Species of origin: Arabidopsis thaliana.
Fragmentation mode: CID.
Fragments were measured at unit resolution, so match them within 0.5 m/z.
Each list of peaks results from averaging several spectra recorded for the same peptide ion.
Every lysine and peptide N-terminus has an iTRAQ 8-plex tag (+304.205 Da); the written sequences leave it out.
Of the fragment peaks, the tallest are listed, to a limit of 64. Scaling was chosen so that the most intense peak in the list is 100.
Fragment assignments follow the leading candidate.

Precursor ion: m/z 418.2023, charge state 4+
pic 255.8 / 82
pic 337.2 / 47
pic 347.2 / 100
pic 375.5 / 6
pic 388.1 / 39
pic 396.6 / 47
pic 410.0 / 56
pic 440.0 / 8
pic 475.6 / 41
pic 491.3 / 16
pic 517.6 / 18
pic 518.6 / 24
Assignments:
- y3 +DGR, 347.2
- y4++ +Y, 255.8
- y5++ +Y, 337.2
Shortlist:
1) EHGNTPGYYDGR [probable]
Molecular formula: C65[13C]7H104N21[15N]O24
Monoisotopic mass: 1668.7799 Da
Residues the ladder does not order: E1-G7, D10-R12